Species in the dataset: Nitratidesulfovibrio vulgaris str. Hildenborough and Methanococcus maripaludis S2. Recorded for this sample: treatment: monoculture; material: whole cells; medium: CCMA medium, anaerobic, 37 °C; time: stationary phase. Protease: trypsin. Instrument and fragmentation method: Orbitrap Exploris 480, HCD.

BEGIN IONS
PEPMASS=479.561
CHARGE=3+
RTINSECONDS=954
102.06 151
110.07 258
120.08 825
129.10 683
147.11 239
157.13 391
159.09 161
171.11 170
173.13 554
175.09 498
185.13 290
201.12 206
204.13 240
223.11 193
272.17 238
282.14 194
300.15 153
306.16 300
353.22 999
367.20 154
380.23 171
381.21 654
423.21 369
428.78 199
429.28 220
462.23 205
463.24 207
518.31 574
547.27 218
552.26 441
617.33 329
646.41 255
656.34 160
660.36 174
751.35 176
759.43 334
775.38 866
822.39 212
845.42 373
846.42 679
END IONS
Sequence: FWGSNPMHAHPR (90%)
PTMs: none
Formula: C65H89N21O15S
Protein match: Tungsten-containing formylmethanofuran dehydrogenase 2 subunit B (fwdB, Q6LWL8)
Protein positions: 150-161
Species: Methanococcus maripaludis
Residues the ladder does not order: F1-W2, G3-N5, P6-M7, H8-H10, P11-R12
Matched peaks: imm. H (110.07); imm. F (120.08); imm. W (159.09); y2 (272.17); a2 (306.16); y7^2 (423.21); y4-NH3 (463.24); y10^2 (552.26); y5 (617.33); y7 (845.42)
Apparently also in the isolation window: LADIEAEAK [z=2] - y1 (147.11); b2 (185.13); b3 (300.15); y5 (547.27); y6 (660.36); y7 (775.38); y8 (846.42)